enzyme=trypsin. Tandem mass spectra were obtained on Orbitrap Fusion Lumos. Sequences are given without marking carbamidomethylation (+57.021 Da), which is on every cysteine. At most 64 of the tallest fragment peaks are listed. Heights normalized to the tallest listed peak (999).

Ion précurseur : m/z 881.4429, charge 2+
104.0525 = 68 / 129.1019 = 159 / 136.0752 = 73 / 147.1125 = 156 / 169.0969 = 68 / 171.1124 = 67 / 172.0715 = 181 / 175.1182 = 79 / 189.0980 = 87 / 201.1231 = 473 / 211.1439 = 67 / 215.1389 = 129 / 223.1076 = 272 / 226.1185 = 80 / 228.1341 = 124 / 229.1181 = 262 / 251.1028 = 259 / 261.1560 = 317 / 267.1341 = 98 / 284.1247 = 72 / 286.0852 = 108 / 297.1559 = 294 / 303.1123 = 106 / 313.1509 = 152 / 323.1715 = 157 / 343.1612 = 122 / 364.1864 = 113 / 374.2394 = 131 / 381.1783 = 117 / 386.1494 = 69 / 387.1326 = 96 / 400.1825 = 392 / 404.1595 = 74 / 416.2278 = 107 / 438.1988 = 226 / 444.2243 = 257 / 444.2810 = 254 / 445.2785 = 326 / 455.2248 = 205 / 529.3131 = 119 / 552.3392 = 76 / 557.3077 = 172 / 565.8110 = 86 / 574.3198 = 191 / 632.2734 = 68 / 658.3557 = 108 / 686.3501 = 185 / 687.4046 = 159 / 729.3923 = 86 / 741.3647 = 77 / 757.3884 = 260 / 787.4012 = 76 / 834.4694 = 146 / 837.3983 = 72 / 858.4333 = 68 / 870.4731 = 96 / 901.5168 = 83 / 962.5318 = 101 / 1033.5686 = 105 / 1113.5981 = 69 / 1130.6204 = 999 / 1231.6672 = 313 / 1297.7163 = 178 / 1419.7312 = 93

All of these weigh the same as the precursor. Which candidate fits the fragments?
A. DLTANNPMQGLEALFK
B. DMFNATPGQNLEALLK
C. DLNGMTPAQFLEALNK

DLNGMTPAQFLEALNK (C). b and y ions matched: 2 for A, 1 for B and 17 for C.

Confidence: 0.99
Ion assignments: y1 = 147.1125, y2 = 261.1560, y3 = 374.2394, y4 = 445.2785, y5 = 574.3198, y6 = 687.4046, y7 = 834.4694, y8 = 962.5318, y9 = 1033.5686, y10 = 1130.6204, y10²⁺ = 565.8110, y11 = 1231.6672, y13 = 1419.7312, b2 = 229.1181, b3 = 343.1612, b4 = 400.1825, b6 = 632.2734, y1-H2O = 129.1019, y10-NH3 = 1113.5981, a2 = 201.1231, int. PA = 169.0969, int. NG = 172.0715, int. LN = 228.1341, int. PAQ = 297.1559, int. NGM = 303.1123, int. NGMT = 404.1595, int. PAQF = 444.2243, int. PAQFL = 557.3077, int. PAQFLE = 686.3501, imm(M) = 104.0525
Looks chimeric with: SYLTPADIACLLPSLK (2+), giving b2 = 251.1028, b3 = 364.1864, y4 = 444.2810, y8 = 901.5168, y12 = 1297.7163